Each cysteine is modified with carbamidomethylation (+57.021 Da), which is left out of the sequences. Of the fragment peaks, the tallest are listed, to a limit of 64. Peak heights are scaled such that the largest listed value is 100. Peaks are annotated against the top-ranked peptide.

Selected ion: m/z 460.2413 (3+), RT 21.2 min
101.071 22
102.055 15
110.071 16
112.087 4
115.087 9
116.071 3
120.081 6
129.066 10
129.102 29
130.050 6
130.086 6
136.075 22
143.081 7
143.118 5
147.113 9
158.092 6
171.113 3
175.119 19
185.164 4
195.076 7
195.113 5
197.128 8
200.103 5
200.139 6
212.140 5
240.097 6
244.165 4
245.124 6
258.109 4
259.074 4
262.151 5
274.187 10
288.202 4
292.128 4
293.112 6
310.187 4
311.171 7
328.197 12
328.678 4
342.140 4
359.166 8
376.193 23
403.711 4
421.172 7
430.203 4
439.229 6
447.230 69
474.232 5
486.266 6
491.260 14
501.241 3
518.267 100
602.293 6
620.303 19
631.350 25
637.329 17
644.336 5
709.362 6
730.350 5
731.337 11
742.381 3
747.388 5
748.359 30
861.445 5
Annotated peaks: 175.119 y1, 262.151 y2, 376.193 y3, 447.230 y4, 518.267 y5, 631.350 y6, 200.139 b2, 328.197 b3, 491.260 b4, 620.303 b5, 748.359 b6, 861.445 b7, 158.092 y1-NH3, 245.124 y2-NH3, 359.166 y3-NH3, 430.203 y4-NH3, 501.241 y5-NH3, 742.381 y7-NH3, 310.187 b3-H2O, 311.171 b3-NH3, 474.232 b4-NH3, 602.293 b5-H2O, 730.350 b6-H2O, 731.337 b6-NH3, 115.087 AA-CO internal, 143.081 AA internal, 200.103 AQ internal, 240.097 EQ-H2O internal, 258.109 EQ internal, 292.128 QY internal, 293.112 YE internal, 421.172 QYE internal, 101.071 Imm-Q, 102.055 Imm-E, 112.087 Imm-R-NH3, 136.075 Imm-Y
Candidate sequences: {"KAQYEQIAANSR": 0.99}
Modifications: none
Chemical formula: C58H95N19O20
Calculated mass: 1377.7001 Da
Taxon: Sparus aurata
Measured neutral mass: 1377.702 Da
Cleavage: one end was not made by the enzyme
Order not shown by the fragments: K1-A2

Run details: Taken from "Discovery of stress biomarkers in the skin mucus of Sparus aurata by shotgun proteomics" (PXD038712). The biological material was derived from Sparus aurata. Sample conditions: material: skin mucus; treatment: hypoxia. The digest was prepared with trypsin. Acquired on Q Exactive.